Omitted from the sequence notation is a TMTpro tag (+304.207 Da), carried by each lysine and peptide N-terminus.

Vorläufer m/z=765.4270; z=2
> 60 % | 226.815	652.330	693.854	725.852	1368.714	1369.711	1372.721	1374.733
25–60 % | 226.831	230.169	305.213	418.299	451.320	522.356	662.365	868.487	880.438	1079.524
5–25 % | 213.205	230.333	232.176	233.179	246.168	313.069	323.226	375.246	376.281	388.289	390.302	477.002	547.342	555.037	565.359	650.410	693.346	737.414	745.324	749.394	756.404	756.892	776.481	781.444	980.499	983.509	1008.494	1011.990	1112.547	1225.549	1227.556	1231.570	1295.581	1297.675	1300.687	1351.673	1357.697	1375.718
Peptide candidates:
* IEDSMQAK - 99%
Calculated monoisotopic mass: 1528.8416 Da
Error: -1.4 ppm
Backbone bonds with an ion: 7 of 7
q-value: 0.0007
Protein: Ribonuclease R (vacB, Q6MQN7)
Location: 104-111
Order not fixed by the main ion series: none
Interpreted peaks: 305.21: intact tag, 390.30: a1+, 418.30: b1+, 451.32: y1+, 522.36: y2+, 547.34: b2+, 650.41: y3+, 662.37: b3+, 749.39: b4+, 756.40: prec-H2O++, 781.44: y4+, 868.49: y5+, 880.44: b5+, 980.50: a6+, 983.51: y6+, 1008.49: b6+, 1079.52: b7+, 1112.55: y7+

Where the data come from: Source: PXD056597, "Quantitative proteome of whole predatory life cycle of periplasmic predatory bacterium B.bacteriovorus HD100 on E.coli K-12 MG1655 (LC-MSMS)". Sample organism: Bdellovibrio bacteriovorus HD100. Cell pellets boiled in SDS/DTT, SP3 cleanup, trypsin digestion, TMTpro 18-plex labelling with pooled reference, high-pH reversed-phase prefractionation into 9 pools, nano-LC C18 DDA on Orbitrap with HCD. Proteins were cut into peptides with trypsin. Mass spectrometer used: Orbitrap Fusion Lumos.